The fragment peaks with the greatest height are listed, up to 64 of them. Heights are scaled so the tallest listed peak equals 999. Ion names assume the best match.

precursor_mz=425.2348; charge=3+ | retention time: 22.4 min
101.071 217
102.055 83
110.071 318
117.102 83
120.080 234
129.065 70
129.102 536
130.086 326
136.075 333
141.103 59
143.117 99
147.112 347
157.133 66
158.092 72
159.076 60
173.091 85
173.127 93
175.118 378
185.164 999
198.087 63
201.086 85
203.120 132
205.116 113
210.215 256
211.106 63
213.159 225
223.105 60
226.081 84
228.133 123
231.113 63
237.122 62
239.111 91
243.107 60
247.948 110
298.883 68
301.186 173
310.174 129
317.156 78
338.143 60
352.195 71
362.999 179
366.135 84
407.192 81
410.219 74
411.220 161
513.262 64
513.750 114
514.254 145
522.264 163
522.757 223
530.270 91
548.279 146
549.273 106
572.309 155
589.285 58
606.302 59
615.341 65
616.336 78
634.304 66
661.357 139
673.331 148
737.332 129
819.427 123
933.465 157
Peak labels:
  147.112 y1 +K
  310.174 y2 +Y
  411.220 y3 +T
  548.279 y4 +H
  661.357 y5 +L
  819.427 y7 +GT
  410.219 y7++
  933.465 y8 +N
  213.159 b2 +LV
  129.102 y1-H2O
  130.086 y1-NH3
  530.270 y4-H2O
  522.264 y9-H2O++
  522.757 y9-NH3++
  185.164 a2
  159.076 internal GT
  228.133 internal VQ
  239.111 internal HT
  243.107 internal QN
  352.195 internal TLH
  101.071 immonium Q
  110.071 immonium H
  136.075 immonium Y
Possible identities:
1. LVQNGTLHTYK: near certain, 99%
Mods: none
Calculated monoisotopic mass: 1272.6826 Da
Precursor mass error: -0.1 ppm
Intensity explained: 54%
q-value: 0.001

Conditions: The sample was digested using trypsin. Spectrometer: Q Exactive HF-X.